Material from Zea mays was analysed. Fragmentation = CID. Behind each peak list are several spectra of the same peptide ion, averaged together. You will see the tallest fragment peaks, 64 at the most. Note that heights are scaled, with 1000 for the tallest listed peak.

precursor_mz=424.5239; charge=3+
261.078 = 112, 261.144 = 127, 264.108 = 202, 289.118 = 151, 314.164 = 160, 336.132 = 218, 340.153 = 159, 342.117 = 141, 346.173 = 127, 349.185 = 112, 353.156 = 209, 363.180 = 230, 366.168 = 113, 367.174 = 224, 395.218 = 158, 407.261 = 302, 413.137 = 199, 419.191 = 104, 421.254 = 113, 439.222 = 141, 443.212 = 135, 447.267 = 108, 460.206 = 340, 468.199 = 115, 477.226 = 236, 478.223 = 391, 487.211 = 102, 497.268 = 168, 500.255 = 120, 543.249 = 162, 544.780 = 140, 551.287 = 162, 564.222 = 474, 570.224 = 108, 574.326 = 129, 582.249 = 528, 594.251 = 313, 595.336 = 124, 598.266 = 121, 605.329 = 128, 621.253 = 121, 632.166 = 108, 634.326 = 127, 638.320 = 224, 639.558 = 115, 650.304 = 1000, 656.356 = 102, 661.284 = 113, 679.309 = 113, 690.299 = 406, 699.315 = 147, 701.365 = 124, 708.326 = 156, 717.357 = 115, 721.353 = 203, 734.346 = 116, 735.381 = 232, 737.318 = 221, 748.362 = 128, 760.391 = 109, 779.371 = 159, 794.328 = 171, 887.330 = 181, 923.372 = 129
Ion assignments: 349.185: y3, 478.223: y4, 690.299: y6, 582.249: b5, 679.309: b6, 340.153: b6²⁺, 794.328: b7, 923.372: b8, 460.206: y4-H2O, 336.132: b3-H2O, 564.222: b5-H2O, 661.284: b6-H2O
Sequence: ESHLDPDEMAK 0.90
Modified residues: none; Monoisotopic mass: 1270.5500 Da; Backbone bonds with an ion: 4 of 10; Order not fixed by the main ion series: E1-D5, M9-K11